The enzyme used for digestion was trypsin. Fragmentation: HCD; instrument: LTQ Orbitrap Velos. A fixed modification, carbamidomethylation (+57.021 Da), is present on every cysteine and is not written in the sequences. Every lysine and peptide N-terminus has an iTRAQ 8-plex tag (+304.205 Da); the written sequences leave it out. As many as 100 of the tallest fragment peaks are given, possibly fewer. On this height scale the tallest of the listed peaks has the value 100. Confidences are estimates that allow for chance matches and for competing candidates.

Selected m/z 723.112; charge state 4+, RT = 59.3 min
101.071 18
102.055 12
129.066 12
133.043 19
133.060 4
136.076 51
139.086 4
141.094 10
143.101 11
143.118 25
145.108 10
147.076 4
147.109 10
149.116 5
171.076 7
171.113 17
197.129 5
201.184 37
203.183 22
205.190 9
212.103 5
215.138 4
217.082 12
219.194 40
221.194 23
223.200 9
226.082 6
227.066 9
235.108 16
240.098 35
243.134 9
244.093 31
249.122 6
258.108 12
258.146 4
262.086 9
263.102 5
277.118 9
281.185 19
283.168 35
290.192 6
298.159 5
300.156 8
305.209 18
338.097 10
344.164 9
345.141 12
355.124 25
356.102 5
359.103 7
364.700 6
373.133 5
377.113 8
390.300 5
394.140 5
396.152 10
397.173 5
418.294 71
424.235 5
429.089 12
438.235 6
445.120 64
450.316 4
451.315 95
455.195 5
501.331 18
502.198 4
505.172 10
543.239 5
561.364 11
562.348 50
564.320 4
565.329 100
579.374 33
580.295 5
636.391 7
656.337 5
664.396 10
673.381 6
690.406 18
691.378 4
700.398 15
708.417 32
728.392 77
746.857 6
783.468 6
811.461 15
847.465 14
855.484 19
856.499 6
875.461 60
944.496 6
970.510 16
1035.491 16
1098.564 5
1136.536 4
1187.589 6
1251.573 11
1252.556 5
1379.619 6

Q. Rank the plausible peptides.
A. LM(+15.99)YFCTDQLGLEQDFEQK
How sure: 0.99
Also possible: none in contention

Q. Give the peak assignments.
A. 101.071 immonium Q; 102.055 immonium E; 133.043 immonium C(cam); 136.076 immonium Y; 143.118 internal LG-28; 171.113 internal LG; 215.138 internal LE-28; 217.082 internal TD; 235.108 internal DF-28; 240.098 internal EQ-18; 243.134 internal LE; 244.093 internal DQ; 249.122 internal FE-28; 258.108 internal EQ; 262.086 internal CT; 263.102 internal DF; 277.118 internal FE; 290.192 y2^2+; 300.156 internal GLE; 305.209 cleaved tag; 345.141 internal TDQ; 355.124 internal EQD-18; 359.103 internal CTD-18; 373.133 internal EQD; 377.113 internal CTD; 390.300 a1; 418.294 b1; 451.315 y1; 501.331 b2-64; 505.172 internal CTDQ; 561.364 y2-18; 562.348 y2-17; 565.329 b2; 579.374 y2; 664.396 b3-64; 690.406 y3-18; 700.398 a3; 708.417 y3; 728.392 b3; 811.461 b4-64; 847.465 a4; 855.484 y4; 856.499 y4 isotope; 875.461 b4; 970.510 y5; 1035.491 b5; 1098.564 y6; 1136.536 b6; 1251.573 b7; 1252.556 b7 isotope; 1379.619 b8

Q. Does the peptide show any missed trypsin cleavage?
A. Missed sites: 0.

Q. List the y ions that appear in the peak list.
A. y1, y2, y3, y4, y5 and y6.

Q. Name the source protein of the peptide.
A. Rho GTPase-activating protein 35 (Arhgap35, P81128, Rattus norvegicus), residues 131 to 148 (shared; other genes: 1).

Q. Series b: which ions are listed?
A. b1, b2, b3, b4, b5, b6, b7 and b8.